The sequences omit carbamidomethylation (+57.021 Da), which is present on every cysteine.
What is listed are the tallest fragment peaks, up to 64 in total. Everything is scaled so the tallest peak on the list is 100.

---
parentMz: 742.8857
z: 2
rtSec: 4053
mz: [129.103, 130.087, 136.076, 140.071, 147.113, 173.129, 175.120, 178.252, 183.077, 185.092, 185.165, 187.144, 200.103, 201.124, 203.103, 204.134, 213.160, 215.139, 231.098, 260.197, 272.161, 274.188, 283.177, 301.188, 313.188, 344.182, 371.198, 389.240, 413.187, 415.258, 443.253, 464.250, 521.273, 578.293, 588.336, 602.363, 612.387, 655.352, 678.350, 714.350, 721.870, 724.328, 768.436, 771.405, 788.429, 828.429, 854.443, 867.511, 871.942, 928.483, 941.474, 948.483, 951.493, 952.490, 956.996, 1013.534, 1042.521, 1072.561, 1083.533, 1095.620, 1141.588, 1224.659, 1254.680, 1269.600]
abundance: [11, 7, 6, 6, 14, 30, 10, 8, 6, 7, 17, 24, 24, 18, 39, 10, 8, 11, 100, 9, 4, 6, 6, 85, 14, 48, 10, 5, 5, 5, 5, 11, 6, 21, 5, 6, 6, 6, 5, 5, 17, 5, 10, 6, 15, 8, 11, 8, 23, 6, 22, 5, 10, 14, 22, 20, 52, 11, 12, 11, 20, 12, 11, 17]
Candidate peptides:
1) TELVTSIYGGYPGK (99%)
Modifications: none | Monoisotopic mass: 1483.7559 Da | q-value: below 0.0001 | Observed mass: 1483.757 Da
Marked peaks:
129.103 y1-H2O
130.087 y1-NH3
136.076 imm. Y
147.113 y1
173.129 int(VT-CO)
185.165 int(LV-CO)
201.124 int(VT)
203.103 a2
204.134 y2
213.160 int(LV)
231.098 b2
283.177 y3-H2O
301.188 y3
344.182 b3
415.258 a4
443.253 b4
464.250 y4
521.273 y5
578.293 y6
724.328 y7-NH3
854.443 y8
941.474 y9
1042.521 y10
1141.588 y11
1254.680 y12
Likely interfering peptide: TLGEMYGETAAAIR [z=2] - y1 175.120, b2 215.139, b3 272.161, y6 602.363, y8 788.429, y9 951.493

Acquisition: The sample analysed here came from Moorella thermoacetica ATCC 39073. The sample: strain: ATCC 39073. Proteins were digested with trypsin. Which instrument and fragmentation? Orbitrap Fusion Lumos and HCD.